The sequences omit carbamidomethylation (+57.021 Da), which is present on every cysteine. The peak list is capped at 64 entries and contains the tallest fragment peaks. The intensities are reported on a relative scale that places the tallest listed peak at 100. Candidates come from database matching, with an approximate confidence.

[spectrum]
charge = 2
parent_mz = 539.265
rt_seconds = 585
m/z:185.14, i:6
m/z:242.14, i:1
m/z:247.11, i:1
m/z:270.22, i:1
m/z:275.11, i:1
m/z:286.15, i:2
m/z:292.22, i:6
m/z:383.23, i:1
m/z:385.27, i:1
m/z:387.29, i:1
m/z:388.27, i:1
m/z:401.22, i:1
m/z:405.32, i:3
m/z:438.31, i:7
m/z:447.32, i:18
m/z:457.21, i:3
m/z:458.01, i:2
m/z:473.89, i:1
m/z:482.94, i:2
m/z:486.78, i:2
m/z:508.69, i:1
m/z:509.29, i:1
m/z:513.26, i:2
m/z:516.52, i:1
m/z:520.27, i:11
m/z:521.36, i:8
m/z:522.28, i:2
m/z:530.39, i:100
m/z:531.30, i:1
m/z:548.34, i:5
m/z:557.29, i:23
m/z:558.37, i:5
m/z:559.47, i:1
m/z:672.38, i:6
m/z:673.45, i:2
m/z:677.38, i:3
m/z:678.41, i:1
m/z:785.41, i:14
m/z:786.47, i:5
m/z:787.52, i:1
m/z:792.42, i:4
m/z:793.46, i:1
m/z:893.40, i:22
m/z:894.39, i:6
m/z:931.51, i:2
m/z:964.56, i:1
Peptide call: LATDECQLK
ID confidence: firm, 99%
Modified residues: only the fixed ones; Molecular formula: C44H76N12O17S; Calculated mass: 1076.5172 Da; Cleavages seen: 7 of 8; Neutral mass: 1076.515 Da; Residues the ladder does not order: Q7-L8
Peaks accounted for: precursor-H2O++ at 530.39, y7+ at 893.40, y7++ at 447.32, y7-H2O++ at 438.31, y7+ 13C at 894.39, b2+ at 185.14, b6-H2O+ at 672.38, y4+ at 548.34, y6+ at 792.42, y5+ at 677.38, b8+ at 931.51, y8++ at 482.94, b6-H2O+ 13C at 673.45, b4+ at 401.22, y3+ at 388.27, y5+ 13C at 678.41, y6+ 13C at 793.46

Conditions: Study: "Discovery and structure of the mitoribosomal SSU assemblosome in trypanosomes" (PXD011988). Species: Trypanosoma brucei brucei TREU927. The sample: strain: TREU927; material: affinity-purified mitoribosomal small subunit assembly intermediate. Proteolysis was carried out with trypsin. The instrument in this experiment was LTQ Orbitrap Elite. Fragment masses are of low resolution, good to about 0.5 m/z.